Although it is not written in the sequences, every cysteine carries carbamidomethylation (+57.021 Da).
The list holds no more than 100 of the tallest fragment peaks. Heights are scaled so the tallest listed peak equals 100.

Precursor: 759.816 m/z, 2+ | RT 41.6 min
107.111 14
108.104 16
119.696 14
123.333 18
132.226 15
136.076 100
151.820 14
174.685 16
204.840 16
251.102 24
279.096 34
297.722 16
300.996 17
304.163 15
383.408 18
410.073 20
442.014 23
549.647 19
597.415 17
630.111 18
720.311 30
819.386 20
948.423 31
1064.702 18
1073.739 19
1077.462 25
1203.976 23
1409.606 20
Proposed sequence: YDYEEVDSDAANK
Confidence: 90%
Chemical formula: C64H91N15O28; Intensity explained: 42%; Cleavages seen: 5 of 12; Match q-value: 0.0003; Protein: Phosphoglucomutase 1 (efcab7, A0A671W646); Organism: Sparus aurata; Residues the ladder does not order: Y1-D2, D7-K13
Peak identities: y_7 = 720.31, y_8 = 819.39, y_9 = 948.42, y_10 = 1077.46, b_2 = 279.10, a_2 = 251.10, immonium Y = 136.08

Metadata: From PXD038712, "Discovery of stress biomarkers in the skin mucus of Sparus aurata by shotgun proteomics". Species of origin: Sparus aurata. The sample: material: skin mucus; treatment: hypoxia. The digest was prepared with trypsin. The mass spectrometer used for acquisition was Q Exactive.